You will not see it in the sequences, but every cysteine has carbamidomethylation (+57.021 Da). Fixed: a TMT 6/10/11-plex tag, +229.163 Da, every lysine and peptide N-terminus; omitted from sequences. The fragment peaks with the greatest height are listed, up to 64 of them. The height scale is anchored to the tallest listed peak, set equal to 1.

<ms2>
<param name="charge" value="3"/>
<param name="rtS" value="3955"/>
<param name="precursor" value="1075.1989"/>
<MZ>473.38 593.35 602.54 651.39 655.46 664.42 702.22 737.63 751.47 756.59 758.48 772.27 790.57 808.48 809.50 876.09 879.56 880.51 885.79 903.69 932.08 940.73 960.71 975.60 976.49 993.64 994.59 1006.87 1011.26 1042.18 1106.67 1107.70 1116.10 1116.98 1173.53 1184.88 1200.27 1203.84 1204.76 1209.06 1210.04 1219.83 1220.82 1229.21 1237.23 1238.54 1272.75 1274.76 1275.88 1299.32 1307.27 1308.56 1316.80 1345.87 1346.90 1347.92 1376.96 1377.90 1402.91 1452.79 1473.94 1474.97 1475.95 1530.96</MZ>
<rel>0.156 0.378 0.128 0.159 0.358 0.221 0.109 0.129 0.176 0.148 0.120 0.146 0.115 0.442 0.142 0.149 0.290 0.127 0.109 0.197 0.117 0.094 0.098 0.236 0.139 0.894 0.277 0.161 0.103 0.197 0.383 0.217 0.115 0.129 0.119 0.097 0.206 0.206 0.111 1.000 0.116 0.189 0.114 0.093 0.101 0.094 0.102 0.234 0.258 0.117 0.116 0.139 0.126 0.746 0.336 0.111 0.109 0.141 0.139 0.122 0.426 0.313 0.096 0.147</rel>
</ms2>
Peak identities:
* 593.35 = y5
* 655.46 = b5
* 664.42 = y6
* 751.47 = y7
* 756.59 = b6
* 808.48 = y8
* 809.50 = y8 isotope
* 876.09 = y19++
* 879.56 = y9
* 880.51 = y9 isotope
* 903.69 = b7
* 960.71 = b8
* 975.60 = y22++ or y10-H2O
* 993.64 = y10
* 994.59 = y10 isotope
* 1011.26 = y23++
* 1106.67 = y11
* 1107.70 = y11 isotope
* 1173.53 = b24++
* 1203.84 = b10
* 1204.76 = b10 isotope
* 1209.06 = b25++
* 1219.83 = y12
* 1220.82 = y12 isotope
* 1237.23 = b26++
* 1274.76 = b11
* 1307.27 = b28-H2O++
* 1345.87 = b12
* 1346.90 = b12 isotope
* 1377.90 = y14
* 1402.91 = b13
* 1473.94 = b14
* 1474.97 = b14 isotope
* 1530.96 = b15
First choice: LAAGITFGNEAAGAGSGGDGTLLNAGSAGTMER
Estimated probability: 0.99
PTMs: only the fixed ones
Elemental formula: C131[13C]4H220N39[15N]O49S
Precursor mass error: -0.9 ppm
Intensity explained: 70%
Bonds covered: 19 of 32
From protein: Calponin-homology (CH) domain-containing protein (PECAL_3P26520, A0A8J2X393)
Order taken from the database: L1-I5, N9-E10, S16-D19, G20-T21, G29-R33

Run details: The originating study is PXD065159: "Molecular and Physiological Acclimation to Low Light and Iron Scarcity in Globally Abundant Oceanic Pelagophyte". The sample is from Pelagomonas calceolata. The study examines how the marine pelagophyte Pelagomonas calceolata acclimates to combined iron and light limitation. Cultures grown at high or low light and iron replete, deplete, or iron-resupplied were sampled at day and night for TMT-labelled proteomics, pooled into five TMT 10-plex sets with internal reference channels and fractionated by high-pH chromatography. The digesting enzyme was trypsin. The peptide ions were fragmented by CID; the mass spectrometer was LTQ Orbitrap Velos. Fragment m/z values are accurate only to about 0.5.